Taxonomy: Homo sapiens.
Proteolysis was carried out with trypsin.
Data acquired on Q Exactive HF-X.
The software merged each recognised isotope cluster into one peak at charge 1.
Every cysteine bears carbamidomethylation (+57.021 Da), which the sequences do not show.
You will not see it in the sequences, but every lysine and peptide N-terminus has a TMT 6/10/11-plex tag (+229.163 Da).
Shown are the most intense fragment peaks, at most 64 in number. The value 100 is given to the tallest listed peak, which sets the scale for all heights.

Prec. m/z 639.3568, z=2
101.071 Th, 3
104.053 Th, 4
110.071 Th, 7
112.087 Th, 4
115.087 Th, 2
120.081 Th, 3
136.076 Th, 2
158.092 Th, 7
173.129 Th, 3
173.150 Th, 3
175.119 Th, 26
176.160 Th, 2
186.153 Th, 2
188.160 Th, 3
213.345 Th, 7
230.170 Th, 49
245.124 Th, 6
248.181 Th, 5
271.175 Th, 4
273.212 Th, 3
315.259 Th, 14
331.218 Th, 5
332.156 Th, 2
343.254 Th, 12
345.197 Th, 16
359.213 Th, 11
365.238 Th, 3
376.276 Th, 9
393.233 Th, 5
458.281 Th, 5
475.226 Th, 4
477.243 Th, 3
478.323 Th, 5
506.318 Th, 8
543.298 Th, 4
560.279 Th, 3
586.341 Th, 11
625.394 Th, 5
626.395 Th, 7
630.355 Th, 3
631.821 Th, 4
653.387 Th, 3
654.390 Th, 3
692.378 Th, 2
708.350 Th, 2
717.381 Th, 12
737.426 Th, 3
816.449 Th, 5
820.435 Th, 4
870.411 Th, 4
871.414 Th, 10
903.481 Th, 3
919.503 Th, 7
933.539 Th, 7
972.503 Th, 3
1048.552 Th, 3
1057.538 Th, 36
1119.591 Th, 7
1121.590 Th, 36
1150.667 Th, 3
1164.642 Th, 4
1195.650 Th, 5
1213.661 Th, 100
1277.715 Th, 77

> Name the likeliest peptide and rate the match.
EVQMVSSLR [0.99]

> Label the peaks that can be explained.
175.119 [y(1)] | 692.378 [y(6)] | 820.435 [y(7)] | 919.503 [y(8)] | 359.213 [b(1)] | 458.281 [b(2)] | 586.341 [b(3)] | 717.381 [b(4)] | 816.449 [b(5)] | 903.481 [b(6)] | 158.092 [y(1)-NH3] | 271.175 [y(2)-NH3] | 972.503 [b(7)-H2O] | 331.218 [a(1)] | 630.355 [parent-H2O 2+] | 1277.715 [parent] | 101.071 [imm(Q)] | 104.053 [imm(M)] | 112.087 [imm(R-NH3)] | 230.170 [cleaved tag]

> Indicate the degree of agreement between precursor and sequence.
The calculated m/z comes out at 639.3579, for an error of -1.7 ppm.

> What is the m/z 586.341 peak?
m/z 586.341 is labelled b(3), which refers to the first 3 residues (EVQ), charge 1+.

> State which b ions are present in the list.
b1, b2, b3, b4, b5 and b6.

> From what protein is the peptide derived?
WD repeat-containing protein 11 (WDR11, Q9BZH6), residues 781 to 789.